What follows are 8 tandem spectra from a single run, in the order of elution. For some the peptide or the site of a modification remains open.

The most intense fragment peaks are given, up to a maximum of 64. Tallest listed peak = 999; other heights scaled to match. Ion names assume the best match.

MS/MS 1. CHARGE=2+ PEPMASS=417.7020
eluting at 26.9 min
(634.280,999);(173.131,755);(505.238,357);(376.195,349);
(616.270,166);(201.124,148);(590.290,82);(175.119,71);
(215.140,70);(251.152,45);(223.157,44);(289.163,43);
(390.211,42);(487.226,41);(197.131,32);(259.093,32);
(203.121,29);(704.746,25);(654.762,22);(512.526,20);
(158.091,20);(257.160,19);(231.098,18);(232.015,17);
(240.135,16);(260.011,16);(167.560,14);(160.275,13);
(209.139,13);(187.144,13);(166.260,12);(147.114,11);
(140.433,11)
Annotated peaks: 158.091 -> y1-NH3; 173.131 -> a2; 175.119 -> y1; 201.124 -> b2; 231.098 -> internal-EE-CO; 259.093 -> internal-EE; 376.195 -> y3; 487.226 -> y4-H2O; 505.238 -> y4; 616.270 -> y5-H2O; 634.280 -> y5
Possible peptides:
* TVEENSR | 80%

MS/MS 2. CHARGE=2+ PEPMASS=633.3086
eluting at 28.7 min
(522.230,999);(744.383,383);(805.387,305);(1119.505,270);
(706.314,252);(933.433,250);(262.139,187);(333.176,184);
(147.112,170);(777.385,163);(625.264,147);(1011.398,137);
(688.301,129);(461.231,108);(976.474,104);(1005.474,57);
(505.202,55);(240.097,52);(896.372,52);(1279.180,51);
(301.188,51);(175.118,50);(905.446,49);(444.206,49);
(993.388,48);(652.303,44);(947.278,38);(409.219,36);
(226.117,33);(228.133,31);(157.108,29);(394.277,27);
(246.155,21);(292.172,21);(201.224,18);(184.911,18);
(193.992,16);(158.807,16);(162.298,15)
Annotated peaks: 147.112 -> y1; 228.133 -> internal-VQ; 262.139 -> y2; 333.176 -> y3; 444.206 -> y4-NH3; 461.231 -> y4; 505.202 -> b4-NH3; 522.230 -> b4; 688.301 -> b6-H2O; 706.314 -> b6; 744.383 -> y7; 777.385 -> a7; 805.387 -> b7; 905.446 -> a8; 933.433 -> b8; 1119.505 -> b10
Possible peptides:
* RYSDPSVQADK | 99%
Modified residues: none
Chemical formula: C53H84N16O20
Theoretical neutral mass: 1264.6048 Da
Bonds covered: 6 of 10
Further peaks fit a co-eluting peptide: QQDDEQDYAR (2+), giving 175.118 -> y1; 246.155 -> y2; 409.219 -> y3; 652.303 -> y5; 896.372 -> y7; 1011.398 -> y8

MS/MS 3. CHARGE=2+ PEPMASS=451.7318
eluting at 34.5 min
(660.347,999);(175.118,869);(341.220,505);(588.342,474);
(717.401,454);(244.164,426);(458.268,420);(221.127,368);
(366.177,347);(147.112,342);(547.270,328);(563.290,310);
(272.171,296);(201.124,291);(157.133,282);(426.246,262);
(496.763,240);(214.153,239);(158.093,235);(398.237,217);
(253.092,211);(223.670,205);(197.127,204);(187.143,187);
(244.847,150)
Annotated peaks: none made
Possible peptides: unassigned

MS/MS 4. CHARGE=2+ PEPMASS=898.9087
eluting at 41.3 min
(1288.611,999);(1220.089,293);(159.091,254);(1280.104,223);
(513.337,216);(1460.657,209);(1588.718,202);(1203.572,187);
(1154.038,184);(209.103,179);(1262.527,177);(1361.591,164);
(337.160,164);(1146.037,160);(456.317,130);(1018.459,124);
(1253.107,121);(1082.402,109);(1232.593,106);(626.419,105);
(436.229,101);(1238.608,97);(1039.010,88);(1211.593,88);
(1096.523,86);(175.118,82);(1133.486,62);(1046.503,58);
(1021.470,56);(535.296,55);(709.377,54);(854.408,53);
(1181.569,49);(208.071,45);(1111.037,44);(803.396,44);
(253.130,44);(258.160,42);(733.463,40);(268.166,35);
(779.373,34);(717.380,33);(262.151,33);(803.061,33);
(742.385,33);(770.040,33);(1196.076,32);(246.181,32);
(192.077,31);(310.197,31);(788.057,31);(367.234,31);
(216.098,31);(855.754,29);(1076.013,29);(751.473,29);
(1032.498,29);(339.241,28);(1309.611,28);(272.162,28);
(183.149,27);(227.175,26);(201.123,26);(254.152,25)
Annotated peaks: 175.118 -> y1; 209.103 -> b2; 337.160 -> b3; 436.229 -> b4; 535.296 -> b5; 1018.459 -> y8; 1133.486 -> y9; 1262.527 -> y10; 1361.591 -> y11; 1460.657 -> y12; 1588.718 -> y13
Possible peptides:
* AHQVVEDGYEFFAER | 90%
Modified residues: none
Chemical formula: C81H113N21O26
Theoretical neutral mass: 1795.8166 Da
Bonds covered: 7 of 14
Protein: Serine/threonine-protein phosphatase PP1 isozyme 1 (TOPP1, P30366)

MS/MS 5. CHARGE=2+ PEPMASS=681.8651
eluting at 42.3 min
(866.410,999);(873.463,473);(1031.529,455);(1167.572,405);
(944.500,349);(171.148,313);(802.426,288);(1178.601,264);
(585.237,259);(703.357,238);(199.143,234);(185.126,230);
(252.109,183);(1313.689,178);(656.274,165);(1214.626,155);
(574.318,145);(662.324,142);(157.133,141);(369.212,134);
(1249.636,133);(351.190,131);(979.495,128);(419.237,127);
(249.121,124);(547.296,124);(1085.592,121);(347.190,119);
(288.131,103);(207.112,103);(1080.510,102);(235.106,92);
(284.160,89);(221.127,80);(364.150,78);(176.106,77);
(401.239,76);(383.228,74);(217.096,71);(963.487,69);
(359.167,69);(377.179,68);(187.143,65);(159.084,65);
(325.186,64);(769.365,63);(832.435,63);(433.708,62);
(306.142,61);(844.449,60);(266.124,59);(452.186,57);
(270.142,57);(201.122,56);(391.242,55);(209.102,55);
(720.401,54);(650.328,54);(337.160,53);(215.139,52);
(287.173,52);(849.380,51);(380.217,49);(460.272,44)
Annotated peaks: 157.133 -> a2; 185.126 -> b2; 288.131 -> internal-AFS-H2O; 306.142 -> internal-AFS; 347.190 -> y3; 377.179 -> internal-AFSA; 460.272 -> y4; 574.318 -> y5; 703.357 -> y6; 802.426 -> y7; 873.463 -> y8; 944.500 -> y9; 1031.529 -> y10; 1178.601 -> y11; 1249.636 -> y12
Possible peptides:
* IAFSAAVENLAEK | 99%
Modified residues: none
Chemical formula: C61H99N15O20
Theoretical neutral mass: 1361.7191 Da
Bonds covered: 10 of 12

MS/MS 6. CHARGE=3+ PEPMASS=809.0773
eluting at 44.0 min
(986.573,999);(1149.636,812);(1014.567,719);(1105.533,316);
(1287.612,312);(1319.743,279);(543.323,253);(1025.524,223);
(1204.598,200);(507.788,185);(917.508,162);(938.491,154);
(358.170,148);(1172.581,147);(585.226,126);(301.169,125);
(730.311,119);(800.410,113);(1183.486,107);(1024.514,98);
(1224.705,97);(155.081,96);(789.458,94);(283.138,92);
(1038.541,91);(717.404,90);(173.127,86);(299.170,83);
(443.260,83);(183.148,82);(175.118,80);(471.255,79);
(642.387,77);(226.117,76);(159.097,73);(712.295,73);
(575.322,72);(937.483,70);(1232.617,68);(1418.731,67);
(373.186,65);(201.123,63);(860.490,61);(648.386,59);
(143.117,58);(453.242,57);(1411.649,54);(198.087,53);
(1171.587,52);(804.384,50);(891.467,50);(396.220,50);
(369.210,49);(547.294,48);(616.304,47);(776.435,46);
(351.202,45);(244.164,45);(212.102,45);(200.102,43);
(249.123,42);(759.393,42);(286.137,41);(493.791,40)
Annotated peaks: 175.118 -> y1; 226.117 -> b2; 369.210 -> internal-ASPI; 373.186 -> internal-FQP; 507.788 -> y10++; 543.323 -> y5; 585.226 -> b5-NH3; 642.387 -> y6; 712.295 -> b6-H2O; 730.311 -> b6; 789.458 -> y7; 860.490 -> y8; 917.508 -> y9; 1014.567 -> y10; 1183.486 -> b11-H2O; 1224.705 -> y12; 1411.649 -> b13
Possible peptides:
* QPDNFQPSEASPIPGAFVPGLTR | 90%
Modified residues: none
Chemical formula: C109H165N29O34
Theoretical neutral mass: 2424.2074 Da
Bonds covered: 10 of 22

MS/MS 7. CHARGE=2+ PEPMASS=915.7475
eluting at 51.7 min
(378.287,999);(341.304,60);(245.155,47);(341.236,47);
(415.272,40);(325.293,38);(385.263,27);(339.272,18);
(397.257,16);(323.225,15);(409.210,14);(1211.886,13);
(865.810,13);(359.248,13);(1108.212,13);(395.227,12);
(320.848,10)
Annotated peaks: none made
Possible peptides: unassigned

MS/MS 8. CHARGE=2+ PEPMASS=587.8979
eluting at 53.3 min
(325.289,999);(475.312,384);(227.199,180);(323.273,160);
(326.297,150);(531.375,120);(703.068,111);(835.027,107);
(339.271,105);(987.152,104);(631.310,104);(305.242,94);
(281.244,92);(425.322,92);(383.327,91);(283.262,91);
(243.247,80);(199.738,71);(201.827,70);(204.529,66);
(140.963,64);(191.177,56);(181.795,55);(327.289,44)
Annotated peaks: none made
Possible peptides: no confident match

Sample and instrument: The sample analysed here came from Arabidopsis thaliana. Proteins were digested with trypsin.